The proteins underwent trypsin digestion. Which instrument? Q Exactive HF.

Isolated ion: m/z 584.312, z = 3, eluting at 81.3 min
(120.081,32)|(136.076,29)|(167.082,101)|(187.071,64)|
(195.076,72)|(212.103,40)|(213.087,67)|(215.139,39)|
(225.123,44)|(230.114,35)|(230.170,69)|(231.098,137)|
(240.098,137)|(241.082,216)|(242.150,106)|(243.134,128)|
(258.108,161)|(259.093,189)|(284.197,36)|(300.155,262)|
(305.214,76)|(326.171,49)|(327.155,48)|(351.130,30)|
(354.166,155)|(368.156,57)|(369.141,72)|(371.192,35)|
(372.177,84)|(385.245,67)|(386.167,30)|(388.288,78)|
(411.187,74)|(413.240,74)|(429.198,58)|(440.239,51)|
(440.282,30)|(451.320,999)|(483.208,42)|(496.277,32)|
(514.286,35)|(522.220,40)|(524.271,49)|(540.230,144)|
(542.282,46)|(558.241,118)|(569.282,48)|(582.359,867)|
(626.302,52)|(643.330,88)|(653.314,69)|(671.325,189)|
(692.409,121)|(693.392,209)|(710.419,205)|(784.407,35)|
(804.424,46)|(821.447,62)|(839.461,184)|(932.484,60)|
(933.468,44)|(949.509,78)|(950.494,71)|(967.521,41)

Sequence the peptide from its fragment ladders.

The precursor sits at m/z 584.312 with charge 3+, so the neutral mass is 1749.914 Da.

We read the y series from the C-terminus, starting from water plus a proton (19.018):
y1 451.320: +432.302 = K(+304.21)
y2 582.359: +131.039 = M
y3 710.419: +128.060 = Q
y4 839.461: +129.042 = E
y5 967.521: +128.060 = Q
What remains between the final y ion and the whole peptide (MH+)? 783.40 = a gap of unknown composition

For the b series, read from the N-terminus and start from a proton (1.007):
b2 259.093: +258.086 = a mass that would fit E + E
b3 372.177: +113.084 = L/I
b(n) 558.241: +186.064 = a gap that could be W, or A + D, or E + G
b(n) 671.325: +113.084 = L/I
b(n) 784.407: +113.082 = L/I

So far the sequence reads (258.086 Da)L(186.064 Da)LLQEQMK[+304.2071], with masses in place of the unread parts. L stands for leucine or isoleucine, which have the same mass.

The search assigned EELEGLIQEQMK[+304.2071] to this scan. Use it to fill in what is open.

258.086: EE, 258.085 by calculation
186.064: EG, 186.064 by calculation
The whole peptide comes to 1749.914 Da, against 1749.914 measured.

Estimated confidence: 99%
Marked peaks:
m/z 187.071: internal EG
m/z 215.139: internal EL-CO
m/z 225.123: internal EL-H2O
m/z 230.114: internal QE-CO
m/z 231.098: a(2)
m/z 240.098: internal QE-H2O
m/z 241.082: b(2)-H2O
m/z 242.150: internal IQ
m/z 243.134: internal EL
m/z 258.108: internal QE
m/z 259.093: b(2)
m/z 284.197: internal GLI
m/z 300.155: internal LEG
m/z 305.214: intact tag
m/z 354.166: b(3)-H2O
m/z 368.156: internal QEQ-H2O
m/z 371.192: internal IQE
m/z 372.177: b(3)
m/z 386.167: internal QEQ
m/z 413.240: internal LEGL
m/z 429.198: internal ELEG
m/z 451.320: y(1)
m/z 483.208: b(4)-H2O
m/z 540.230: b(5)-H2O
m/z 558.241: b(5)
m/z 582.359: y(2)
m/z 643.330: a(6)
m/z 653.314: b(6)-H2O
m/z 671.325: b(6)
m/z 692.409: y(3)-H2O
m/z 693.392: y(3)-NH3
m/z 710.419: y(3)
m/z 784.407: b(7)
m/z 821.447: y(4)-H2O
m/z 839.461: y(4)
m/z 949.509: y(5)-H2O
m/z 950.494: y(5)-NH3
m/z 967.521: y(5)